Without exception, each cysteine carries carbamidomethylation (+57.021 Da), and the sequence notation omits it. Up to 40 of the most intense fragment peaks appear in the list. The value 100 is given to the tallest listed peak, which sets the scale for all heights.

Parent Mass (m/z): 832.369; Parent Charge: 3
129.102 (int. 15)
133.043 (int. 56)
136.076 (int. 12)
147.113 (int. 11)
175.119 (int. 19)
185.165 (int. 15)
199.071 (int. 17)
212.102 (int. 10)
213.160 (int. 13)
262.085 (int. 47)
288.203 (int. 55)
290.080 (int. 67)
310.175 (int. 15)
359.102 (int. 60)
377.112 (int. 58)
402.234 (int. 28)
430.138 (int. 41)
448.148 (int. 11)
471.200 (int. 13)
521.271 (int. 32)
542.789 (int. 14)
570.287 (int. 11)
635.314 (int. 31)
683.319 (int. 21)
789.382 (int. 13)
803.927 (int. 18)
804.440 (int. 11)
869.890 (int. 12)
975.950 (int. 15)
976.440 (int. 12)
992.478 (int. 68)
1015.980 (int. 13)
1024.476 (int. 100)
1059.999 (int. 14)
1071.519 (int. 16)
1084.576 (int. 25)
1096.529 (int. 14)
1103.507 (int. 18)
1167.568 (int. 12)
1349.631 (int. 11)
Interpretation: CESAPGCGVWQRPM(ox)IDNPNYK (confidence 90%)
Formula: C105H159N31O34S3 | Calculated monoisotopic mass: 2494.0828 Da | Matched intensity: 69% | Protein match: Calnexin (Canx, P35564) | Protein positions: 361-381 | Species: Mus musculus | Measured neutral mass: 2494.085 Da
Interpreted peaks:
y1-H2O	129.102
a1	133.043
Y immonium	136.076
y1	147.113
internal NP	212.102
a2	262.085
b2	290.080
y2	310.175
b3-H2O	359.102
b3	377.112
b4-H2O	430.138
b4	448.148
internal PGCGV	471.200
y4	521.271
y5	635.314
y12(2+)	789.382
y16(2+)	975.950
y17-CH4SO(2+)	992.478
y17(2+)	1024.476
y18(2+)	1059.999
y19-CH4SO(2+)	1071.519
y19(2+)	1103.507

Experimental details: Sample from Mus musculus. Recorded for this sample: genotype: wild type; material: bladder; extract: integral membrane fraction (carbonate-extracted); time: adult. Proteolysis: trypsin.